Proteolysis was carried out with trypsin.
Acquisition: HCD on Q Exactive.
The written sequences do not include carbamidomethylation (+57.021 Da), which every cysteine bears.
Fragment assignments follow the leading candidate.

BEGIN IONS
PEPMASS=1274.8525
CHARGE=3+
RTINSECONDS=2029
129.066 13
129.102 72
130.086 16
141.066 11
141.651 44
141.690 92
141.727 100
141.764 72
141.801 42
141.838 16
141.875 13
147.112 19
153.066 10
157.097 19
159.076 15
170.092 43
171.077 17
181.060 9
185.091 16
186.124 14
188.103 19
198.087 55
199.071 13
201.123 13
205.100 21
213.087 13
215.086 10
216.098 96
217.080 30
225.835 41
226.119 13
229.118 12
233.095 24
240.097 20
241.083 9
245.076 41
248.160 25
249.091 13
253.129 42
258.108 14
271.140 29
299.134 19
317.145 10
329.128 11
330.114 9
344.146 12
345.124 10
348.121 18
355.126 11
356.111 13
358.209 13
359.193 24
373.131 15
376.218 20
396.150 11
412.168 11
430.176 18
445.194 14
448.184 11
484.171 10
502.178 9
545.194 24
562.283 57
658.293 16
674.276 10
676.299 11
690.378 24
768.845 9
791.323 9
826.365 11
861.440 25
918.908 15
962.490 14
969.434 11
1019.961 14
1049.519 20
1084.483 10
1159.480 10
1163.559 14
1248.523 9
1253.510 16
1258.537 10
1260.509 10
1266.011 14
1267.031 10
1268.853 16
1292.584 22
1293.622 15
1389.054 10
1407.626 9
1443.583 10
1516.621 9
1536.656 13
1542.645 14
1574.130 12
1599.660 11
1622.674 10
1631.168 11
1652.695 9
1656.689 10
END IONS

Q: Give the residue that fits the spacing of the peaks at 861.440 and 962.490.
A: That is a gap of 101.050, so it matches threonine (T) (residue mass 101.048).

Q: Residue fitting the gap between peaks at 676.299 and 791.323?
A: Observed 115.024, residue mass 115.027, matched to aspartate (D).

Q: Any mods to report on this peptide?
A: Yes. What should be reported: oxidation on M15.

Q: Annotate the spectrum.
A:
  147.11 y1 +K
  248.16 y2 +T
  376.22 y3 +Q
  562.28 y5 +GE
  690.38 y6 +K
  861.44 y8 +GN
  962.49 y9 +T
  1049.52 y10 +S
  1163.56 y11 +N
  1407.63 y13 +DE
  1536.66 y14 +E
  768.85 y14 2+
  826.37 y15 2+ +D
  918.91 y17 2+ +GK
  969.43 y18 2+ +T
  1019.96 y19 2+ +T
  1084.48 y20 2+ +E
  1516.62 y27 2+
  1574.13 y28 2+ +D
  216.10 b3 +GGT
  448.18 b5 +MT
  676.30 b7 +DL
  791.32 b8 +D
  129.10 y1-H2O
  130.09 y1-NH3
  358.21 y3-H2O
  359.19 y3-NH3
  1443.58 y26-NH3 2+
  198.09 b3-H2O
  329.13 b4-H2O
  430.18 b5-H2O
  545.19 b6-H2O
  658.29 b7-H2O
  188.10 a3
  1268.85 p-H2O 3+
  330.11 internal MTD-H2O
  344.15 internal DLD
  348.12 internal MTD
  445.19 internal TDLD
  502.18 internal DEQE

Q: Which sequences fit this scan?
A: GGTMTDLDEQEDESM(ox)ETTGKDEDENSTGNKGEQTK
Match confidence: 99%
Alternatives: n/a

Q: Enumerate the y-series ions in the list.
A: y1, y2, y3, y5, y6, y8, y9, y10, y11, y13, y14, y15, y17, y18, y19, y20, y27 and y28.

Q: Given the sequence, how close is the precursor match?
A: The calculated value is m/z 1274.8569, and the resulting error is -3.4 ppm.

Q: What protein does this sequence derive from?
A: SWI/SNF complex subunit SMARCC2 (SMARCC2, Q8TAQ2), residues 374 to 408.

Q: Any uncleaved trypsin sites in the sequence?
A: The sequence shows 2: after K20 and K30.